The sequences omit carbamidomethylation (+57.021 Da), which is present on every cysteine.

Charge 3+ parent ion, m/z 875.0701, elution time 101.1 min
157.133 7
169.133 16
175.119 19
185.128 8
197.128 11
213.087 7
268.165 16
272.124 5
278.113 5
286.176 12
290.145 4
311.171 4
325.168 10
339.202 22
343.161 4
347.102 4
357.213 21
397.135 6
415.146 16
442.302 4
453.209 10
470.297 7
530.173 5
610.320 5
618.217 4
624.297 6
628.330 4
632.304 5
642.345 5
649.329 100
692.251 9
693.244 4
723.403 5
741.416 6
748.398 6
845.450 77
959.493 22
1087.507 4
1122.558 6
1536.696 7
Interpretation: ALTAIGDVACDPDSDYNPVPVYDR 99%
Molecular formula: C113H171N29O41S
Precursor error: -0.9 ppm
Cleavages seen: 15 of 23
Protein's organism: Ruegeria pomeroyi
Measured neutral mass: 2622.188 Da
Residues whose order the peaks leave open: A1-L2, G6-D7, A9-D11, P12-D15, P20-V21
Ions assigned: 175.119 y1 | 290.145 y2 | 453.209 y3 | 649.329 y5 | 325.168 y5++ | 748.398 y6 | 845.450 y7 | 959.493 y8 | 1122.558 y9 | 1536.696 y13 | 185.128 b2 | 286.176 b3 | 357.213 b4 | 470.297 b5 | 642.345 b7 | 741.416 b8 | 1087.507 b11 | 632.304 y5-NH3 | 268.165 b3-H2O | 339.202 b4-H2O | 723.403 b8-H2O | 157.133 a2 | 442.302 a5 | 169.133 internal-PV-CO | 197.128 internal-PV | 213.087 internal-DP | 272.124 internal-GDV | 278.113 internal-YN | 311.171 internal-NPV | 343.161 internal-GDVA | 347.102 internal-ACD | 415.146 internal-DPDS | 692.251 internal-PDSDYN

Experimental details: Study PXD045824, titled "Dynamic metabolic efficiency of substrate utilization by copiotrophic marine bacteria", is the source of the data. The study covers Alteromonas macleodii and Ruegeria pomeroyi DSS-3. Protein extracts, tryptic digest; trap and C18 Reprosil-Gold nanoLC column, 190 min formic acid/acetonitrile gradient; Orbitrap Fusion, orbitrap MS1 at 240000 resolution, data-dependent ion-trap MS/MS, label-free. Conditions of this sample: strain: DSS-3; material: cells; medium: glucose + acetate. Digestion was done with trypsin. The peptides were measured on Orbitrap Fusion.